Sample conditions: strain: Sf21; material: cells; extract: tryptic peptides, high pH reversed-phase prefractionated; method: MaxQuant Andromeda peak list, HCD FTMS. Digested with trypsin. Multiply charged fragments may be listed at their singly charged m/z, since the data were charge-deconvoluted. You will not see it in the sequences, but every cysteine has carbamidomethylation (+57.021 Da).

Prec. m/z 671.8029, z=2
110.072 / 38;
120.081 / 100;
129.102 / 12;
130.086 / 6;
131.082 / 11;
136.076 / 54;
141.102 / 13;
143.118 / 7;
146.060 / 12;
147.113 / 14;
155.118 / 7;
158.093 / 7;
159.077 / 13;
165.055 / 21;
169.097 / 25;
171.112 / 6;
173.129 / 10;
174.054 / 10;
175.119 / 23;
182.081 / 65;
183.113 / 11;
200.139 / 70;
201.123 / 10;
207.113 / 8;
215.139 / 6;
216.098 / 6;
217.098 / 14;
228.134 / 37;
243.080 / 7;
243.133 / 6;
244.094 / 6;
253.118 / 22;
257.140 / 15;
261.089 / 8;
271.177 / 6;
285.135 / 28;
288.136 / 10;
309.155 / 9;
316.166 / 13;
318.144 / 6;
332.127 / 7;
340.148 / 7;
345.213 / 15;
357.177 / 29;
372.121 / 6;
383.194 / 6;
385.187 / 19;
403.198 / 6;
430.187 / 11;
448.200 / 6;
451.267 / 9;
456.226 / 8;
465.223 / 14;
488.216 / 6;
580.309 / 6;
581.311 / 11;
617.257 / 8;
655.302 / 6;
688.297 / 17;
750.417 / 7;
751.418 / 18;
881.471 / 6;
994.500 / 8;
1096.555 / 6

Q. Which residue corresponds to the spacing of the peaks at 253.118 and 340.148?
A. For a gap of 87.030, the match is serine (S), with residue mass 87.032.

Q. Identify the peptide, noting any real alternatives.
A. NIEMEAPAFSAY
P(correct): 0.99

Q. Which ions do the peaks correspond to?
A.
| m/z | ion |
|---|---|
| 182.081 | y(1) |
| 253.118 | y(2) |
| 340.148 | y(3) |
| 655.302 | y(6) |
| 228.134 | b(2) |
| 357.177 | b(3) |
| 488.216 | b(4) |
| 617.257 | b(5) |
| 688.297 | b(6) |
| 200.139 | a(2) |
| 131.082 | SA-CO internal |
| 141.102 | AP-CO internal |
| 159.077 | SA internal |
| 169.097 | AP internal |
| 215.139 | IE-CO internal |
| 243.080 | EM-H2O internal |
| 243.133 | IE internal |
| 261.089 | EM internal |
| 316.166 | PAF internal |
| 332.127 | MEA internal |
| 403.198 | PAFS internal |
| 120.081 | imm(F) |
| 136.076 | imm(Y) |

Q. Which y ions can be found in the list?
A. y1, y2, y3 and y6.

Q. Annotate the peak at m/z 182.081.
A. The peak at m/z 182.081 is assigned to y(1), which represents the last residue (Y), charge 1+.